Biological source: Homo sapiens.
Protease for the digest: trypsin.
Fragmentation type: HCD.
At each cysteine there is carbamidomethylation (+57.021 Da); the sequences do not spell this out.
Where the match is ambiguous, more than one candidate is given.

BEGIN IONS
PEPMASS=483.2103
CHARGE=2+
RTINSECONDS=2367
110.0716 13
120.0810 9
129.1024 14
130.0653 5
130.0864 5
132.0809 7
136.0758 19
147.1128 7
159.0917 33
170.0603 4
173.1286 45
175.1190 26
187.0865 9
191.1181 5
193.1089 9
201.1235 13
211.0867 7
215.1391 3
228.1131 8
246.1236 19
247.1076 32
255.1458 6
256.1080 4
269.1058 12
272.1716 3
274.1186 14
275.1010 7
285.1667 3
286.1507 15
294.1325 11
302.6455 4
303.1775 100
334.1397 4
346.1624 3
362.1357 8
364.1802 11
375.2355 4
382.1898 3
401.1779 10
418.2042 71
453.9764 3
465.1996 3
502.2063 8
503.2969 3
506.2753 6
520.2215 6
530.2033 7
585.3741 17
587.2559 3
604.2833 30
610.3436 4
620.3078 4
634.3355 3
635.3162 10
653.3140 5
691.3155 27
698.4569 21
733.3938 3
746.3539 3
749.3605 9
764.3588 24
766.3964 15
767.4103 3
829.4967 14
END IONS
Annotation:
303.1775: y(2)
418.2042: y(3)
159.0917: imm. W
247.1076: a(2)
604.2833: y(4)
691.3155: y(5)
175.1190: y(1)
246.1236: internal SW-CO
136.0758: imm. Y
286.1507: y(2)-NH3
274.1186: internal SW
294.1325: y(4)-NH3²⁺
401.1779: y(3)-NH3
362.1357: b(3)
275.1010: b(2)
530.2033: b(4)-H2O
334.1397: a(3)
302.6455: y(4)²⁺
256.1080: internal SW-H2O
285.1667: y(2)-H2O
587.2559: y(4)-NH3
346.1624: y(5)²⁺
First choice: (-17.03)-QYSWDQR (prob. 99%)
PTMs: cyclisation to pyroglutamate on the N-terminus
Chemical formula: C43H56N12O14
Calculated monoisotopic mass: 964.4039 Da
Mass error: +2.2 ppm
Matched intensity: 55%
Measured neutral mass: 964.406 Da
Order not shown by the fragments: Q1-Y2